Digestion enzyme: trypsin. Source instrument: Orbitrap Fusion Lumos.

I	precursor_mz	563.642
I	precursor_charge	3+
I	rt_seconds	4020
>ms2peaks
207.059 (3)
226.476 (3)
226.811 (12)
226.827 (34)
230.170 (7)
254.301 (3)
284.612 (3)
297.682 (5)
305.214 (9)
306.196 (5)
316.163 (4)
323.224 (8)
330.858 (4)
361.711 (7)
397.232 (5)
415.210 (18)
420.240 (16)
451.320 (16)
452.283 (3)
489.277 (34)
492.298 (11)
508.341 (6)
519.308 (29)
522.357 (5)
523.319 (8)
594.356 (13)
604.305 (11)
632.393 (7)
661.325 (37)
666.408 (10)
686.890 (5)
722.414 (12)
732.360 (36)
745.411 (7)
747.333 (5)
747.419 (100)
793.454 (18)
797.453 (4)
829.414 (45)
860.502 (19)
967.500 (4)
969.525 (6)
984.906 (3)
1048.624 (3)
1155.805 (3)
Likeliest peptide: (tmtpro)-DVLDLPAGN(deam)GVSAR (99%)
Modified residues: a TMTpro tag on the N-terminus and deamidation on N9
Chemical formula: C66[13C]7H122N18[15N]2O25
Intensity explained: 60%
Bonds covered: 9 of 13
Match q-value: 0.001
From protein: Putative methyltransferase (Bd1701, Q6MMD4)
Protein positions: 28-41
Taxon: Bdellovibrio bacteriovorus
Order not shown by the fragments: G10-R14
Labelled peaks:
489.28 → y5
604.31 → y6
661.33 → y7
732.36 → y8
829.41 → y9
415.21 → y9^2
420.24 → b1
519.31 → b2
632.39 → b3
747.42 → b4
860.50 → b5
316.16 → y3-NH3
305.21 → cleaved tag